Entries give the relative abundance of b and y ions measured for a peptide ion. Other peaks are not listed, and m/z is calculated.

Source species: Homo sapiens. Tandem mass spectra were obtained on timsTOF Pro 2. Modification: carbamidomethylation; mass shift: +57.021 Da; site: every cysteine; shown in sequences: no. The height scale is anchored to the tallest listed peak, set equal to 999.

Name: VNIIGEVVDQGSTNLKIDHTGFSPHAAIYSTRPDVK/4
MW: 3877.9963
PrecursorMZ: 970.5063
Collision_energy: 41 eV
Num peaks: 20
214.119 126 b2
327.203 999 b3
440.287 291 b4
458.261 303 y4
497.308 266 b5
614.362 999 y5
626.351 455 b6
725.419 569 b7
727.891 139 y13^2
824.488 329 b8
873.452 126 y16^2
939.515 417 b9
992.505 152 y18^2
1078.589 594 y9
1106.561 329 y20^2
1149.626 164 y10
1170.608 480 y21^2
1312.674 266 b13
1365.696 291 b26^2
1528.265 367 y28^2

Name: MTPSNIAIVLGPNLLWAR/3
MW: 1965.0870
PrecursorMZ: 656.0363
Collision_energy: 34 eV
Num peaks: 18
432.235 527 y3
435.253 999 y7^2
531.223 750 b5
545.319 902 y4
644.307 472 b6
658.404 153 y5
715.344 403 b7
772.446 708 y6
828.428 680 b8
869.499 666 y7
926.521 791 y8
927.497 444 b9
1039.605 292 y9
1040.581 583 b10
1138.673 305 y10
1251.757 305 y11
1322.794 597 y12
1435.878 305 y13

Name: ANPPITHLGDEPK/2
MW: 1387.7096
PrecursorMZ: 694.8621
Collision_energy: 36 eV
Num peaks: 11
244.166 999 y2
488.235 500 y4
545.257 551 y5
658.341 320 y6
731.383 269 b7
795.400 128 y7
844.468 768 b8
896.447 397 y8
1106.584 474 y10
1145.559 269 b11
1203.637 141 y11

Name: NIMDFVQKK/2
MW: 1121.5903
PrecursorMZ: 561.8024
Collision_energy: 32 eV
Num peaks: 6
403.266 819 y3
502.335 639 y4
621.270 999 b5
649.403 459 y5
764.430 426 y6
895.471 573 y7

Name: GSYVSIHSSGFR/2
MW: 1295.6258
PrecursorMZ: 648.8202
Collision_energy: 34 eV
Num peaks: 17
308.124 243 b3
322.187 50 y2
379.209 101 y3
407.193 127 b4
466.241 224 y4
494.225 87 b5
553.273 719 y5
607.309 26 b6
690.332 999 y6
744.367 35 b7
803.416 244 y7
831.400 86 b8
890.448 681 y8
975.453 33 b10
989.516 154 y9
1122.521 49 b11
1152.580 49 y10

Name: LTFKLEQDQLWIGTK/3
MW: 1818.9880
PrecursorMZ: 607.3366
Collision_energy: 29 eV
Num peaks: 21
305.182 279 y3
418.266 999 y4
430.747 508 b7^2
488.261 279 b8^2
490.302 344 b4
544.790 622 y9^2
552.290 532 b9^2
603.386 385 b5
604.345 835 y5
717.429 614 y6
729.901 221 y12^2
732.429 90 b6
803.435 328 y13^2
845.488 82 y7
853.959 328 y14^2
860.488 197 b7
1088.573 98 y9
1103.573 82 b9
1217.616 893 y10
1330.700 82 y11
1458.795 82 y12

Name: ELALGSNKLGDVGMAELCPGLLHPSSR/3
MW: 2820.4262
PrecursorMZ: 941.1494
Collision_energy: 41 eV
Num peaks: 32
243.134 643 b2
314.171 96 b3
427.255 432 b4
446.236 788 y4
482.272 999 y9^2
562.287 509 y10^2
571.309 211 b6
583.295 442 y5
618.830 624 y11^2
627.838 634 b13^2
693.358 643 b14^2
696.379 96 y6
728.877 375 b15^2
813.446 221 b8
849.940 269 b17^2
919.948 250 y17^2
926.531 96 b9
929.956 461 b18^2
948.459 663 y18^2
963.537 336 y9
978.482 288 b19^2
1005.001 230 y19^2
1063.535 240 b21^2
1123.568 259 y10
1126.070 240 y21^2
1188.606 230 b23^2
1198.096 211 y23^2
1236.652 106 y11
1237.133 365 b24^2
1324.165 211 b26^2
1365.694 144 y12
1698.873 202 b17

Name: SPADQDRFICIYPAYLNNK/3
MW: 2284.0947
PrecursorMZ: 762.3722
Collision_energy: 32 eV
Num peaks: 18
256.129 743 b3
371.156 569 b4
410.222 999 y7^2
491.753 651 y8^2
515.751 244 b9^2
595.767 546 b10^2
651.346 128 y5
652.309 267 b11^2
722.383 267 y6
733.840 267 b12^2
817.885 267 b14^2
819.436 767 y7
899.417 279 b15^2
957.980 116 y15^2
982.499 546 y8
1015.494 430 y16^2
1051.012 639 y17^2
1190.526 256 b10

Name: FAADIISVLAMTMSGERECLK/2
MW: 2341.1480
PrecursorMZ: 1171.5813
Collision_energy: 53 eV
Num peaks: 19
405.177 999 b4
420.228 564 y3
518.261 692 b5
549.270 415 y4
631.345 475 b6
705.371 257 y5
718.377 237 b7
817.445 465 b8
891.435 237 y7
930.529 99 b9
978.467 950 y8
1001.567 247 b10
1109.508 257 y9
1210.555 574 y10
1233.655 119 b12
1341.596 346 y11
1412.633 99 y12
1525.717 445 y13
1624.786 99 y14

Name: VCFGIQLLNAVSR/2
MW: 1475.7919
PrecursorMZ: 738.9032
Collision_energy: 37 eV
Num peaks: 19
260.106 853 b2
262.151 160 y2
361.219 751 y3
407.175 744 b3
432.257 474 y4
464.196 591 b4
546.299 635 y5
577.280 190 b5
659.383 678 y6
705.339 168 b6
772.468 460 y7
818.423 357 b7
900.526 999 y8
931.507 284 b8
1013.610 343 y9
1070.632 438 y10
1116.587 73 b10
1217.700 496 y11
1377.731 160 y12

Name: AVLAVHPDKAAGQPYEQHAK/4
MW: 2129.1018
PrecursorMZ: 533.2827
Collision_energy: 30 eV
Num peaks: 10
355.209 705 y3
436.717 367 y7^2
483.267 441 y4
612.310 999 y5
664.341 147 y12^2
770.381 543 y14^2
775.373 999 y6
872.426 500 y7
1057.506 397 y9
1199.580 147 y11

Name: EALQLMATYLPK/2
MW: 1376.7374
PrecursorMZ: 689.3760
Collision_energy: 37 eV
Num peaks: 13
244.166 627 y2
314.171 662 b3
357.250 813 y3
442.230 999 b4
520.313 604 y4
555.314 813 b5
621.361 511 y5
692.398 116 y6
823.438 685 y7
858.439 372 b8
936.522 349 y8
1064.581 883 y9
1177.665 244 y10

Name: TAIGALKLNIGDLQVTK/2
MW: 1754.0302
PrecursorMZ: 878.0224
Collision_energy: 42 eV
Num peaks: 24
248.160 228 y2
343.198 754 b4
347.229 123 y3
414.235 999 b5
475.287 298 y4
527.319 850 b6
588.372 929 y5
655.414 394 b7
703.398 88 y6
760.420 96 y7
768.498 981 b8
873.504 263 y8
882.541 193 b9
987.547 377 y9
995.625 333 b10
1052.646 456 b11
1100.631 456 y10
1167.673 350 b12
1228.726 736 y11
1280.757 96 b13
1341.810 552 y12
1408.816 543 b14
1469.869 228 y14
1507.884 105 b15

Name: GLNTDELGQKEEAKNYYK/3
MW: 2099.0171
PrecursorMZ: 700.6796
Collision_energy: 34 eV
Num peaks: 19
310.176 430 y2
386.203 616 b4
473.239 116 y3
586.801 616 y9^2
587.282 139 y4
630.273 325 b6
650.830 407 y10^2
679.341 488 y11^2
693.331 256 b13^2
715.377 593 y5
735.883 511 y12^2
786.414 325 y6
800.404 279 y13^2
857.918 743 y14^2
908.442 987 y15^2
915.457 290 y7
965.463 999 y16^2
1044.500 732 y8
1357.675 244 y11